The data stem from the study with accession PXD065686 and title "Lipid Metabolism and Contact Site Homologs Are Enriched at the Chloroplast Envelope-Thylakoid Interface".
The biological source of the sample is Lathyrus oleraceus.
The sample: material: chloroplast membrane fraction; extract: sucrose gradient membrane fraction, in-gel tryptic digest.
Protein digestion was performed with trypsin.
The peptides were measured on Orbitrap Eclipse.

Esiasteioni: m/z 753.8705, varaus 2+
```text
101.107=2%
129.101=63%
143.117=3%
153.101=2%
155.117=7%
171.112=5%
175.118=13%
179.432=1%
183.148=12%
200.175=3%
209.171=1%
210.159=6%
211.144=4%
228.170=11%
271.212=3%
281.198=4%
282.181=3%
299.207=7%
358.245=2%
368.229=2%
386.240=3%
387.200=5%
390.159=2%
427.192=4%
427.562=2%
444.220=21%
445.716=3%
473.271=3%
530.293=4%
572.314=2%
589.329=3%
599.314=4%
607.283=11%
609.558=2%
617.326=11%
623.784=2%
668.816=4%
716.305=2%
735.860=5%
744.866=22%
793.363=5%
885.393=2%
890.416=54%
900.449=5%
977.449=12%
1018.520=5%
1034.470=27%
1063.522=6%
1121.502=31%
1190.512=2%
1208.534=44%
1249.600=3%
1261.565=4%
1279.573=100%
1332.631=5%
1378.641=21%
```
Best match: KVASSGSPWYGPDR, probability 99%
Intensity explained: 80%; Bond coverage: 12 of 13; Neutral mass: 1505.726 Da; Stretches of unproven order: P12-D13
Labelled peaks:
175.118 → y1 +R
387.200 → y3 +PD
444.220 → y4 +G
607.283 → y5 +Y
793.363 → y6 +W
890.416 → y7 +P
445.716 → y7^2
977.449 → y8 +S
1034.470 → y9 +G
1121.502 → y10 +S
1208.534 → y11 +S
1279.573 → y12 +A
1378.641 → y13 +V
228.170 → b2 +KV
299.207 → b3 +A
386.240 → b4 +S
473.271 → b5 +S
530.293 → b6 +G
617.326 → b7 +S
900.449 → b9 +PW
1063.522 → b10 +Y
1332.631 → b13 +GPD
427.192 → y4-NH3
1261.565 → y12-H2O
210.159 → b2-H2O
211.144 → b2-NH3
281.198 → b3-H2O
282.181 → b3-NH3
368.229 → b4-H2O
599.314 → b7-H2O
101.107 → a1
200.175 → a2
271.212 → a3
358.245 → a4
589.329 → a7
744.866 → prec-H2O^2
143.117 → int(VA-CO)
171.112 → int(VA)
716.305 → int(PWYGPD)